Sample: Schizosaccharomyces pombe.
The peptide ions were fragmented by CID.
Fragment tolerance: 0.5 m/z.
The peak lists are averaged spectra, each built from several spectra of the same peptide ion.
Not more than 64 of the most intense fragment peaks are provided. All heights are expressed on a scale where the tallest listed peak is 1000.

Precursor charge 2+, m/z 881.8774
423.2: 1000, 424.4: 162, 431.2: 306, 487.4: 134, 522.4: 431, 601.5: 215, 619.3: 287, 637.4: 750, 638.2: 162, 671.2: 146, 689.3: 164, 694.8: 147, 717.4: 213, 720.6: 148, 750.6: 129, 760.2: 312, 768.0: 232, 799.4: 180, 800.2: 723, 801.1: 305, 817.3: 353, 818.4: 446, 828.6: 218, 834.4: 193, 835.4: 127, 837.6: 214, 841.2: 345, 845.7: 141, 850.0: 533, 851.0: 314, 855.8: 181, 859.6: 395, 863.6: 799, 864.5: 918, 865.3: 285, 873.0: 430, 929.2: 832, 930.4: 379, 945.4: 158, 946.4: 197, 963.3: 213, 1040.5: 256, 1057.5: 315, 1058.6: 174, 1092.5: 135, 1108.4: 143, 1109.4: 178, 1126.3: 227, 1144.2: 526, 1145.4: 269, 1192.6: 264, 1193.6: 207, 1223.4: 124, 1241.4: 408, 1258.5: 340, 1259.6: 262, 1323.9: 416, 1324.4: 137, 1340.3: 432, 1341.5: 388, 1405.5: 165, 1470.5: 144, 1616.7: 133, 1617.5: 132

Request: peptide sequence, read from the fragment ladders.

Given a precursor m/z of 881.8774 and a charge of 2+, the neutral mass equals 1761.740 Da.

y series, C-terminal residue first, counted from water plus a proton (19.018):
y 423.2: +404.2 = a gap (residues unknown)
y 522.4: +99.2 = V
y 637.4: +115.0 = D
y 800.2: +162.8 = Y
y 929.2: +129.0 = E
y 1057.5: +128.3 = K/Q
y 1144.2: +86.7 = S
y 1258.5: +114.3 = N
y 1405.5: +147.0 = perhaps F, or M(+15.99)
Gap from the last y ion to MH+: 357.2 = a gap (residues unknown)

b ladder, starting at 1.007 for a proton, read from the N-terminus:
b 834.4: +833.4 = a gap (residues unknown)
b 963.3: +128.9 = E
b 1126.3: +163.0 = Y
b 1241.4: +115.1 = D
b 1340.3: +98.9 = V
b 1616.7: +276.4 = possibly E + F, or E + M(+15.99), or L/I + Y (order not shown)
Last b ion to MH+ minus water: 128.0 = K/Q

Combined: [357.2 Da][147.0 Da]NS(K/Q)EYDV[276.4 Da](K/Q). These steps give only the mass of each gap.

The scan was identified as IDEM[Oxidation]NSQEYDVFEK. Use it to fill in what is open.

IDE weighs 357.154, for the gap of 357.2.
M[Oxidation] weighs 147.035, for the gap of 147.0.
FE weighs 276.111, for the gap of 276.4.
Total: 1761.740 Da calculated, 1761.740 Da from the precursor.

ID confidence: 99%
Peak labels:
- y3 +FEK, 423.2
- y4 +V, 522.4
- y5 +D, 637.4
- y6 +Y, 800.2
- y7 +E, 929.2
- y8 +Q, 1057.5
- y9 +S, 1144.2
- y10 +N, 1258.5
- y11 +M[Oxidation], 1405.5
- y12^2 +E, 768.0
- b7, 834.4
- b8 +E, 963.3
- b9 +Y, 1126.3
- b10 +D, 1241.4
- b11 +V, 1340.3
- b13 +FE, 1616.7
- y8-NH3, 1040.5
- b6-NH3, 689.3
- b8-H2O, 945.4
- b8-NH3, 946.4
- b9-H2O, 1108.4
- b9-NH3, 1109.4
- b10-H2O, 1223.4
- b12-NH3, 1470.5
- b5 or y5-H2O, 619.3
- precursor-H2O^2, 873.0
- y3 13C, 424.4
- y6 13C, 801.1
- b7 13C, 835.4
- y8 13C, 1058.6
- y10 13C, 1259.6
- b11 13C, 1341.5
- b13 13C, 1617.5